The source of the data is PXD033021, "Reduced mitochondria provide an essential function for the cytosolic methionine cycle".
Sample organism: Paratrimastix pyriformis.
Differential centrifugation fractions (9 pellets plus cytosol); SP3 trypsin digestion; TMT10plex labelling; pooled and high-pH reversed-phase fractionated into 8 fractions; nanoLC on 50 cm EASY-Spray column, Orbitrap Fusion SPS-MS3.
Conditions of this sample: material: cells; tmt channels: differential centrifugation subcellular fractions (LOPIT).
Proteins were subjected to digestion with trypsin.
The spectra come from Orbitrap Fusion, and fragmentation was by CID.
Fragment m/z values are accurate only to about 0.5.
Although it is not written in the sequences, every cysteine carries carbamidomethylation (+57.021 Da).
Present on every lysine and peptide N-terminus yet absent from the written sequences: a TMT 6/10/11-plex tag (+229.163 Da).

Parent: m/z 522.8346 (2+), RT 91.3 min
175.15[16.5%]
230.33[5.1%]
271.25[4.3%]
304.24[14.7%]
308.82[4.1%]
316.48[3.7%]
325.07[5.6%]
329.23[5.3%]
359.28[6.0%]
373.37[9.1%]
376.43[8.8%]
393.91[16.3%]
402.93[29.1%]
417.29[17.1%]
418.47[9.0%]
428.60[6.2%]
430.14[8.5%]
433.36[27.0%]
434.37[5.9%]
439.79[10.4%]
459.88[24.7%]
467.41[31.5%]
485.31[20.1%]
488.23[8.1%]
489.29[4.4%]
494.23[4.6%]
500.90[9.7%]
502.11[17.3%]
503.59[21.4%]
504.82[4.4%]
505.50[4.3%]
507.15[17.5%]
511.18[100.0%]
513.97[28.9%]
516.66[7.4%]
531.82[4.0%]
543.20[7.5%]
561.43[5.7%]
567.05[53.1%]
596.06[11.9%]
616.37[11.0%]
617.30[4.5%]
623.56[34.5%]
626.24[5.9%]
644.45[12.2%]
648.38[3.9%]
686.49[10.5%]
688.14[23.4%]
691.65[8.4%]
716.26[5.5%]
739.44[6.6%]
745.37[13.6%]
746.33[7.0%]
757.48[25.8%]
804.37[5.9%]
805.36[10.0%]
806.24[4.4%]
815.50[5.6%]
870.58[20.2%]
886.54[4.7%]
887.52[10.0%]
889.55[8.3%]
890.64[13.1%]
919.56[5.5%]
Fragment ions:
- 175.15: y1 +R
- 686.49: y6
- 359.28: b1 +E
- 430.14: b2 +A
- 644.45: b4 +LT
- 757.48: b5 +L
- 870.58: b6 +L
- 271.25: y2-NH3
- 485.31: y4-NH3
- 739.44: b5-H2O
- 616.37: a4
- 513.97: precursor-H2O 2+
Rank 1: EALTLLR - 98%
Modifications: only the fixed ones; Error: +0.4 ppm; Cleavages seen: 5 of 6; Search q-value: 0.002; Protein match: Response regulator (PAPYR_5557, A0ABQ8UH70); Residues: 2735-2741; Observed mass: 1043.655 Da; Residues whose order the peaks leave open: L3-T4